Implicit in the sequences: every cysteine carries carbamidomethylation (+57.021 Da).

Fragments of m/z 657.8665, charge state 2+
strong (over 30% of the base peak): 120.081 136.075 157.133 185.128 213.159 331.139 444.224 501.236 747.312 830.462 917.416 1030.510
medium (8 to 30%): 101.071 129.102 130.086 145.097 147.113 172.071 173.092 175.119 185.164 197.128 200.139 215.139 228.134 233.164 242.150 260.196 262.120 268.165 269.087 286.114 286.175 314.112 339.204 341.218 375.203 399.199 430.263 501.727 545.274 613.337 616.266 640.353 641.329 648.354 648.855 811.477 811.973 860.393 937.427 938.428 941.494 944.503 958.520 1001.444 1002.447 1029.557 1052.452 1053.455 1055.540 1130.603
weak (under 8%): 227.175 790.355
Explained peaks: 101.071 Q immonium | 129.102 y1-H2O+ | 130.086 y1-NH3+ | 147.113 y1+ | 157.133 a2+ | 185.128 b2+ | 260.196 y2+ | 268.165 b3-H2O+ | 286.175 b3+ | 339.204 b4-H2O+ | 613.337 y11-H2O++ | 648.855 parent-H2O++ | 830.462 y7+ | 941.494 y8-NH3+ | 958.520 y8+ | 1029.557 y9+ | 1055.540 b10+ | 1130.603 y10+
Proposed peptide: ALTAQDELNVLK - firm
Modified residues: none
Bonds covered: 6 of 11
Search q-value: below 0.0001
Probably co-isolated: NGNLGIMDYYR (2+, m/z 658.31): 172.071 b2+ | 175.119 y1+ | 286.114 b3+ | 399.199 b4+ | 747.312 y5+ | 860.393 y6+ | 917.416 y7+

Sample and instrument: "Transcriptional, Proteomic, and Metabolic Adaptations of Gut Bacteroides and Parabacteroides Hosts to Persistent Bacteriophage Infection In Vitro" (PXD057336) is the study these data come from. Enzyme: trypsin. Precursors were fragmented using HCD; instrument: Orbitrap Exploris 480.